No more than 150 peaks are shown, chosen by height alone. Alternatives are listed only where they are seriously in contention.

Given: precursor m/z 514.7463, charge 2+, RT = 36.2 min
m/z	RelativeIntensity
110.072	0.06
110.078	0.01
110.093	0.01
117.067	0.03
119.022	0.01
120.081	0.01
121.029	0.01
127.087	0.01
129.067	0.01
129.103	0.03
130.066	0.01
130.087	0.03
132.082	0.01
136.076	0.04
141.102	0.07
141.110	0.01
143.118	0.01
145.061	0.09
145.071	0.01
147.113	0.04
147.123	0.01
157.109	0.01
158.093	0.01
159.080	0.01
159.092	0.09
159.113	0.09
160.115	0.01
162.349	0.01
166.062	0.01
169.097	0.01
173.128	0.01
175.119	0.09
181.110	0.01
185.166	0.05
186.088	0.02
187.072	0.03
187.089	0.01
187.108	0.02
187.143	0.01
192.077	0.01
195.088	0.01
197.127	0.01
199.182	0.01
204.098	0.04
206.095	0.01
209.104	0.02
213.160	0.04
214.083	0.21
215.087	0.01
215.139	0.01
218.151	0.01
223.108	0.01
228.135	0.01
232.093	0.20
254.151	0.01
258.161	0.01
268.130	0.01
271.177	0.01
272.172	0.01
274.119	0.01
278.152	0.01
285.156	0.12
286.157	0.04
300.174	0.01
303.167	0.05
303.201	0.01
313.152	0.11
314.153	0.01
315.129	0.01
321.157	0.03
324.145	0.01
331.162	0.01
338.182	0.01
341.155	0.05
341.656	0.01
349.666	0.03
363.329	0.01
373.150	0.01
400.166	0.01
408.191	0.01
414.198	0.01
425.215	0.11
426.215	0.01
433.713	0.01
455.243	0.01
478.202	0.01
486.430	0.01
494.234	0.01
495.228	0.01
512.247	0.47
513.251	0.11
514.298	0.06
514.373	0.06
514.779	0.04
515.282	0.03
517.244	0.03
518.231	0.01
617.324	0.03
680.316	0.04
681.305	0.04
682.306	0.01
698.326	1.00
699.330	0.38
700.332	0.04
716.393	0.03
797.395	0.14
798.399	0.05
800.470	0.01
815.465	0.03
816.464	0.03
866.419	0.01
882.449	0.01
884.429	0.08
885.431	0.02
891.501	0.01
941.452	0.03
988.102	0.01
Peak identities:
175.119,y1 +R
338.182,y2 +Y
425.215,y3 +S
512.247,y4 +S
698.326,y5 +W
349.666,y5^2
797.395,y6 +V
884.429,y7 +S
941.452,y8 +G
145.061,b2 +SG
232.093,b3 +S
331.162,b4 +V
517.244,b5 +W
157.109,y1-H2O
158.093,y1-NH3
321.157,y2-NH3
408.191,y3-NH3
494.234,y4-H2O
680.316,y5-H2O
681.305,y5-NH3
341.155,y5-NH3^2
866.419,y7-H2O
433.713,y7-H2O^2
214.083,b3-H2O
313.152,b4-H2O
117.067,a2
204.098,a3
303.167,a4
159.113,SV-CO internal
169.097,SV-H2O internal
187.108,SV internal
258.161,VW-CO internal
274.119,WS internal
286.157,VW internal
136.076,Imm-Y
159.092,Imm-W
160.115,SV-CO internal isotope
215.087,b3-H2O isotope
314.153,b4-H2O isotope
341.656,y5-NH3^2 isotope
426.215,y3 isotope
513.251,y4 isotope
682.306,y5-NH3 isotope
699.330,y5 isotope
700.332,y5 2nd isotope
798.399,y6 isotope
885.431,y7 isotope
Suggested sequence: SGSVWSSYR, 0.99
Modifications: none | Molecular formula: C45H65N13O15 | Calculated mass: 1027.4723 Da | Precursor mass error: +5.6 ppm | Intensity explained: 76% | Protein: DDB1- and CUL4-associated factor 15 (DCAF15, Q66K64) | Taxon: Homo sapiens | Measured neutral mass: 1027.478 Da | Order not shown by the fragments: none

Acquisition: The sample material stems from Homo sapiens. How were the ions fragmented? By HCD.